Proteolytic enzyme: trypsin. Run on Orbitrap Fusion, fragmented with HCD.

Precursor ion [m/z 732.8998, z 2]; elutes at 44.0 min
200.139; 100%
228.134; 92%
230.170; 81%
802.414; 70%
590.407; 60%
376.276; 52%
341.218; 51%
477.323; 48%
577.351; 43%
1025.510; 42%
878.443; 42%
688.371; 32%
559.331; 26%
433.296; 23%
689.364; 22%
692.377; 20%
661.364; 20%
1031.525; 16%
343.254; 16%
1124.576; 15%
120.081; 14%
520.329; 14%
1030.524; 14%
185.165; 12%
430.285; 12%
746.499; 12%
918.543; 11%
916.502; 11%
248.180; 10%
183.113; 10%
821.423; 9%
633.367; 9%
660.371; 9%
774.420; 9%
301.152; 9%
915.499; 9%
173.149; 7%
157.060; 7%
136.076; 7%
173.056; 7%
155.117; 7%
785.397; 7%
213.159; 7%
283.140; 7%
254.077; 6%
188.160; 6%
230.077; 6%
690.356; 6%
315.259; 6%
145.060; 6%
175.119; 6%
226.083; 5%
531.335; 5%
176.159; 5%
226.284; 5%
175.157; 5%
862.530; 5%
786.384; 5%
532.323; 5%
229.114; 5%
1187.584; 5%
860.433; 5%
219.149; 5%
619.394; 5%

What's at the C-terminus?
That is lysine (K).

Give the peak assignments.
y1 +K[+229.1629]	376.276
y2 +G	433.296
y3 +S	520.329
y4 +G	577.351
y5 +D	692.377
y6 +E	821.423
y7 +G	878.443
y8 +F	1025.510
y9 +V	1124.576
b2 +NI	228.134
b3 +L	341.218
y7-H2O	860.433
a2	200.139
internal GS	145.060
internal DG	173.056
internal LV-CO	185.165
internal LV	213.159
Imm-F	120.081
tag ion	230.170

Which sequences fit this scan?
- NILVFGEDGSGK[+229.1629] | secure

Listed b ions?
b2 and b3.